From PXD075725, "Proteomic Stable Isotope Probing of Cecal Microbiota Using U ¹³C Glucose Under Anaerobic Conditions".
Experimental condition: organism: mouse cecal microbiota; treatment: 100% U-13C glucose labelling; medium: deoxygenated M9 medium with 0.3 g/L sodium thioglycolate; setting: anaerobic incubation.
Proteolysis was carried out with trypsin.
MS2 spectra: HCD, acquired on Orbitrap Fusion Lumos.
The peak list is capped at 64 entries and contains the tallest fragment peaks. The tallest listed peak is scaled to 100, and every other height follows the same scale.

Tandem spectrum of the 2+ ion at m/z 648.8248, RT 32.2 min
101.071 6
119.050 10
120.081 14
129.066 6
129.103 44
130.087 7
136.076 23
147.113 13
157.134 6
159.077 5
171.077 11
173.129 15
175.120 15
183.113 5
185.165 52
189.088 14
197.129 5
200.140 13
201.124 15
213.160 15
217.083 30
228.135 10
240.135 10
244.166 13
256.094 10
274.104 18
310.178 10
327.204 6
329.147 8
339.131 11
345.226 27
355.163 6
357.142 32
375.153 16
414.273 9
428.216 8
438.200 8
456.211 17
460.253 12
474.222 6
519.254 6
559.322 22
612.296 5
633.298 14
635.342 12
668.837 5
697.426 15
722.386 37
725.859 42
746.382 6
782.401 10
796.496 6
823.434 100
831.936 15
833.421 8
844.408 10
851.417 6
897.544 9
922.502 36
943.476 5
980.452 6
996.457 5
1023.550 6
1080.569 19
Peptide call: TDGTVTYVDGLR
P(correct): 99%
Modifications: none; Molecular formula: C55H89N15O21; Explained intensity: 49%; Bonds covered: 9 of 11; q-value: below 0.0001; Residues the ladder does not order: T1-D2, G10-L11
Matched peaks:
101.071 6 ?
119.050 10 ?
120.081 14 ?
129.066 6 ?
129.103 44 ?
130.087 7 ?
136.076 23 immonium Y
147.113 13 ?
157.134 6 ?
159.077 5 ?
171.077 11 ?
173.129 15 internal TV-CO
175.120 15 y1+
183.113 5 internal TV-H2O
185.165 52 ?
189.088 14 a2+
197.129 5 ?
200.140 13 ?
201.124 15 internal TV
213.160 15 ?
217.083 30 b2+
228.135 10 ?
240.135 10 ?
244.166 13 ?
256.094 10 b3-H2O+
274.104 18 b3+
310.178 10 ?
327.204 6 ?
329.147 8 ?
339.131 11 ?
345.226 27 y3+
355.163 6 ?
357.142 32 b4-H2O+
375.153 16 b4+
414.273 9 ?
428.216 8 ?
438.200 8 ?
456.211 17 b5-H2O+
460.253 12 y4+
474.222 6 b5+
519.254 6 ?
559.322 22 y5+
612.296 5 ?
633.298 14 ?
635.342 12 ?
668.837 5 ?
697.426 15 ?
722.386 37 y6+
725.859 42 ?
746.382 6 ?
782.401 10 ?
796.496 6 ?
823.434 100 y7+
831.936 15 ?
833.421 8 ?
844.408 10 ?
851.417 6 ?
897.544 9 ?
922.502 36 y8+
943.476 5 ?
980.452 6 ?
996.457 5 ?
1023.550 6 y9+
1080.569 19 y10+
Further peaks fit a co-eluting peptide: TGFRQEYNLSINGGTER (3+), giving 159.077 b2+; 519.254 y5+; 633.298 y6+; 746.382 y7+; 996.457 b8+